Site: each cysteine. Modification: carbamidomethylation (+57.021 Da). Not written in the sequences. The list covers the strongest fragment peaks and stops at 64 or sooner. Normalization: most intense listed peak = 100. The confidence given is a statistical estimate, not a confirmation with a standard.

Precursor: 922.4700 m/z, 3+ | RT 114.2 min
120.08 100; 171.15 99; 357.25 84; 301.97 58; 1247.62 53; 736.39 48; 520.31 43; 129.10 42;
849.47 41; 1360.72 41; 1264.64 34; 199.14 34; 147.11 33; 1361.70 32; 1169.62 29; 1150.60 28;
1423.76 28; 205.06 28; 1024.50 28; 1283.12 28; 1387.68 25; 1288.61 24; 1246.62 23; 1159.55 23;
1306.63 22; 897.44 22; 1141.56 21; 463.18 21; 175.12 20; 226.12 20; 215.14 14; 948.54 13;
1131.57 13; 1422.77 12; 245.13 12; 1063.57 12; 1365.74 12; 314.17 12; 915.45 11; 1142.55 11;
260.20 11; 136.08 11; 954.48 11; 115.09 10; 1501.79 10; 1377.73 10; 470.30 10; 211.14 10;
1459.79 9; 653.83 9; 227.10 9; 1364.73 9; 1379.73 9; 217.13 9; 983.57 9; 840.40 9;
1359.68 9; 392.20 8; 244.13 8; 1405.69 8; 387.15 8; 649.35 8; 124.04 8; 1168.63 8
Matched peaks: [(147.11, "y1"), (260.20, "y2"), (357.25, "y3"), (520.31, "y4"), (649.35, "y5"), (736.39, "y6"), (849.47, "y7"), (948.54, "y8"), (1063.57, "y9"), (1150.60, "y10"), (1247.62, "y11"), (1360.72, "y12"), (1459.79, "y13"), (244.13, "b2"), (470.30, "b4"), (915.45, "b9"), (1159.55, "b11"), (1306.63, "b12"), (653.83, "b12^2+"), (1405.69, "b13"), (129.10, "y1-H2O"), (226.12, "b2-H2O"), (227.10, "b2-NH3"), (897.44, "b9-H2O"), (1141.56, "b11-H2O"), (1142.55, "b11-NH3"), (1288.61, "b12-H2O"), (1387.68, "b13-H2O"), (1131.57, "a11"), (211.14, "int. PL"), (217.13, "int. PF-CO"), (245.13, "int. PF"), (392.20, "int. PFF"), (120.08, "imm F"), (136.08, "imm Y")]
Putative IDs:
1. DKLLDGSGEPFFVLN(-nh3)SDVISEYPLK, 70%
2. none of these, 30%

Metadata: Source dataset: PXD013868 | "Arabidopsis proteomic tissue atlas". Species: Arabidopsis thaliana. Conditions of this sample: strain: Columbia-0; genotype: wild type. Digestion of the proteins employed trypsin. Instrument = Q Exactive HF; fragmentation = HCD.